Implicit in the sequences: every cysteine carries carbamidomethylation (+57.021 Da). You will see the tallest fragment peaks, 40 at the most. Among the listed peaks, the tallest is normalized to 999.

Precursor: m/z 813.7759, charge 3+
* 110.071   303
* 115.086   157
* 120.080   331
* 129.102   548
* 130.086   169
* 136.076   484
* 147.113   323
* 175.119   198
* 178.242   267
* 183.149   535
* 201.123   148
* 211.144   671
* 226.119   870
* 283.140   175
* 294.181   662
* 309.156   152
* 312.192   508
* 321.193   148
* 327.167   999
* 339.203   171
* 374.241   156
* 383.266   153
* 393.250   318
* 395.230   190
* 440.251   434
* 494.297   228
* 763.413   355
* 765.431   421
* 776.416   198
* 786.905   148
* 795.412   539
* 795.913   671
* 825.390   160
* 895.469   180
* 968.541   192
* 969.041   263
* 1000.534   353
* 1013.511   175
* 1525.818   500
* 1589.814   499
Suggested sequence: IPQTPLTVPLTQHTM[Oxidation]PFFNIK
Certainty: strong, 90%
PTMs: oxidation on M15 | Elemental formula: C114H179N27O30S | Theoretical neutral mass: 2438.3032 Da | Explained intensity: 75% | Measured neutral mass: 2438.306 Da | Stretches of unproven order: I1-P2, P5-L6, T7-V8, P9-H13, T14-M15, P16-F18, N19-I20
Peak labels:
mz,ion
327.167,internal PQT
211.144,b2
795.913,y13²⁺+i
294.181,internal TPL-H2O
129.102,y1-H2O
795.412,y13²⁺
183.149,a2
312.192,internal TPL
1525.818,y13-CH4SO
1589.814,y13
440.251,b4
765.431,y6
763.413,y13-CH4SO²⁺
1000.534,y17²⁺
120.080,Imm-F
147.113,y1
110.071,Imm-H
969.041,y17-CH4SO²⁺+i
968.541,y17-CH4SO²⁺
895.469,y15²⁺
1013.511,y8
339.203,b3
130.086,y1-NH3
374.241,y3
309.156,internal PQT-H2O
786.905,y13-NH3²⁺
321.193,b3-H2O

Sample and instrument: The sample originates from Prevotella intermedia ATCC 25611 = DSM 20706. The sample: strain: ATCC 25611; medium: brain-heart infusion and tryptic soy broth with hemin, vitamin K and cysteine; time: 24 h growth. The proteins were cleaved with trypsin. Data acquired on Orbitrap Fusion Lumos.